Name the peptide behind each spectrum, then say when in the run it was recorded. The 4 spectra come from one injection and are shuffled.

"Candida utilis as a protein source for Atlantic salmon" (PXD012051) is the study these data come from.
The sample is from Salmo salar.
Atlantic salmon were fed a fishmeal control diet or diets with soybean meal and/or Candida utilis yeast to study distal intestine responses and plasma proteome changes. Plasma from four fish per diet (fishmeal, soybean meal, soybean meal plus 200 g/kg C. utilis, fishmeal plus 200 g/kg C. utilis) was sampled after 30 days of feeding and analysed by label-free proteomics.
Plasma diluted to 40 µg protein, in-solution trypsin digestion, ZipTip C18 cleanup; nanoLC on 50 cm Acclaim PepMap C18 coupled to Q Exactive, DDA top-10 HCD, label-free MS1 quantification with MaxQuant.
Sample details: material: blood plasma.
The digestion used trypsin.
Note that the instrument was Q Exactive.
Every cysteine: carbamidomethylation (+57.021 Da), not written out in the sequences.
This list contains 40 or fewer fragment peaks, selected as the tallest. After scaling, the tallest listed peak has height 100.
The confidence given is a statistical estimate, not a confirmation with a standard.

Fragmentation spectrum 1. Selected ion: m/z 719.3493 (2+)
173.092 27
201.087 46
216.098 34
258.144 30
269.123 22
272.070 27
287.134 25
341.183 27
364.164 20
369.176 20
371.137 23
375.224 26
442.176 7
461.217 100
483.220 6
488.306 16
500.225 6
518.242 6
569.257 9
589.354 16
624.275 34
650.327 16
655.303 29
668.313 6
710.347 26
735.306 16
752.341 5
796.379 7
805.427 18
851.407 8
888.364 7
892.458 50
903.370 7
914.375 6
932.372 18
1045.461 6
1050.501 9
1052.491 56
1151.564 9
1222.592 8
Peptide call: QSAVCSSETLVEK (prob. 99%)
Annotation:
* 1052.49 = y9
* 892.46 = y8
* 216.10 = b2
* 258.14 = y2-H2O
* 375.22 = y3
* 710.35 = precursor-H2O^2
* 287.13 = b3
* 269.12 = b3-H2O
* 369.18 = b4-NH3
* 932.37 = b9-H2O
* 805.43 = y7
* 589.35 = y5
* 488.31 = y4
* 1151.56 = y10
* 1222.59 = y11
* 1045.46 = b10-H2O
RT (min): 41.5

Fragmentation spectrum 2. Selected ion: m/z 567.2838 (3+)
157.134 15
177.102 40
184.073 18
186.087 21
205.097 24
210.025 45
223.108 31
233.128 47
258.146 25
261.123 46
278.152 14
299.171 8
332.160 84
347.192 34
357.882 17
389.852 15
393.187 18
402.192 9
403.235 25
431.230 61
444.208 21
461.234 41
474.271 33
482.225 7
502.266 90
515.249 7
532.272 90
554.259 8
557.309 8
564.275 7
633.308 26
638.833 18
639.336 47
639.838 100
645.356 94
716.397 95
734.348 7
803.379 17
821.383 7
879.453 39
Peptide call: PYAVAMTSYALANAEK (prob. 99%)
Annotation:
* 716.40 = y7
* 645.36 = y6
* 502.27 = b5
* 532.27 = y5
* 332.16 = b3
* 431.23 = b4
* 233.13 = a2
* 261.12 = b2
* 461.23 = y4
* 879.45 = y8
* 347.19 = y3
* 474.27 = a5
* 633.31 = b6
* 258.15 = y2-H2O
* 403.24 = a4
* 186.09 = internal AN
* 444.21 = y4-NH3
* 803.38 = b8-H2O
* 299.17 = internal LAN
* 515.25 = y5-NH3
* 821.38 = b8
* 734.35 = b7
RT (min): 84.3

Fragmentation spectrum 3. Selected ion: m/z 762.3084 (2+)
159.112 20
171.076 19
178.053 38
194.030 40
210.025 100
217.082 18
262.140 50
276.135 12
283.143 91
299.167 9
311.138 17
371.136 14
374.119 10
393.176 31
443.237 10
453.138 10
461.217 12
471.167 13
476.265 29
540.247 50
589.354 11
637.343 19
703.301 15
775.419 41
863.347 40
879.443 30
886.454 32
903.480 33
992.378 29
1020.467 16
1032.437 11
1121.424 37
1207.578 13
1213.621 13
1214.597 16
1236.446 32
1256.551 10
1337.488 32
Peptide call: VSTDEECYFMDK (prob. 99%)
Annotation:
* 540.25 = y4
* 262.14 = y2
* 863.35 = y6
* 1121.42 = y8
* 1337.49 = y10
* 1236.45 = y9
* 393.18 = y3
* 992.38 = y7
* 159.11 = a2
* 703.30 = y5
* 471.17 = internal CYF
* 453.14 = internal ECY
* 374.12 = internal DEE
RT (min): 64.6

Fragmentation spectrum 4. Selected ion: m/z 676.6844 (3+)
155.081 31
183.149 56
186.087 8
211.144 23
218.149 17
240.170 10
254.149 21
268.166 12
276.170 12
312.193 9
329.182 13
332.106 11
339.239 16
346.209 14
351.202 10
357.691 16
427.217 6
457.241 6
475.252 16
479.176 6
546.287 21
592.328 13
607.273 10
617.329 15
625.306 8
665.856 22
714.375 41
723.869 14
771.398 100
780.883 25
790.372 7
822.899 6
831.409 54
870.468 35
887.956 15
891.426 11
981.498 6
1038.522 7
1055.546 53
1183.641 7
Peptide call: VGPLTN(+0.98)DFKGQVGPAAEQAK (prob. 90%)
Annotation:
* 771.40 = y8
* 183.15 = internal PL-CO
* 831.41 = y16^2
* 1055.55 = y11
* 714.38 = y7
* 870.47 = y9
* 155.08 = internal GP
* 780.88 = y15^2
* 211.14 = internal PL
* 665.86 = y13^2
* 254.15 = b3
* 546.29 = y5
* 218.15 = y2
* 475.25 = y4
* 357.69 = y7^2
* 887.96 = y17^2
* 617.33 = y6
* 346.21 = y3
* 592.33 = y12^2
* 329.18 = y3-NH3
* 268.17 = internal GPL
* 276.17 = internal FK
* 332.11 = internal TN(+0.98)D
* 312.19 = internal PLT
* 186.09 = internal GQ
* 1038.52 = y11-NH3
* 1183.64 = y12
* 981.50 = y10-NH3
* 822.90 = y16-NH3^2
* 457.24 = y4-H2O
* 479.18 = internal TN(+0.98)DF
* 427.22 = internal PLTN(+0.98)
RT (min): 60.5